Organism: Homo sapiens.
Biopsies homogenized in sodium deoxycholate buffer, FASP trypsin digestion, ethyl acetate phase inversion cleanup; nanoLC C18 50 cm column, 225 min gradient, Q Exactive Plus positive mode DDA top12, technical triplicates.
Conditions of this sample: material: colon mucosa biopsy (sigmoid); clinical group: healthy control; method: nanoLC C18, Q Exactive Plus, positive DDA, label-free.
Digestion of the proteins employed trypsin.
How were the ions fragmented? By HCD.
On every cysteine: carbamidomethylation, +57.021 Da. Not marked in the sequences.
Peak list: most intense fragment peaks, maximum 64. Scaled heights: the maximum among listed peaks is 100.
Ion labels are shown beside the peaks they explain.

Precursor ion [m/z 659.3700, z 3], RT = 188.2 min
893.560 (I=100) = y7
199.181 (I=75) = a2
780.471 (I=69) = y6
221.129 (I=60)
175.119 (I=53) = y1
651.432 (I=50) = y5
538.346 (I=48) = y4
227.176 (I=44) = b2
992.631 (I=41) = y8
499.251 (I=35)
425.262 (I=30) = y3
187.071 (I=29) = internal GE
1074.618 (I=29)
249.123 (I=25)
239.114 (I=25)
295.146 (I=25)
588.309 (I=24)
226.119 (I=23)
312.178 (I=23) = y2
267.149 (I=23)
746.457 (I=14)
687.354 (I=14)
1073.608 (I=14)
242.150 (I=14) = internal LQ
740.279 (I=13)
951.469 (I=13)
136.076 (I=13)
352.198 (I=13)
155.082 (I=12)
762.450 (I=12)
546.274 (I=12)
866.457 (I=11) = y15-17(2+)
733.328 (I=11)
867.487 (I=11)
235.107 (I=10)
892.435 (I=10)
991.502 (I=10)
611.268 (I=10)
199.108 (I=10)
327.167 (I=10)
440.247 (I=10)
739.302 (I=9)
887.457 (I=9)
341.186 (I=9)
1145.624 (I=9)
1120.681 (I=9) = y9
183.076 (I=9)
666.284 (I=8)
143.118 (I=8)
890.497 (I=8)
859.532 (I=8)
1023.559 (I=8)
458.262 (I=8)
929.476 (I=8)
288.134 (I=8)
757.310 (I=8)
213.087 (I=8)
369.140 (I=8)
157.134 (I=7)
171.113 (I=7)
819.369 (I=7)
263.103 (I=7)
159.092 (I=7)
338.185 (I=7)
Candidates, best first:
#1 LLQAGEENQVLELLIHR selected as M+1: 70%
#2 LLQAGEEN(deam)QVLELLIHR: 10%
#3 LLQ(deam)AGEENQVLELLIHR: 5%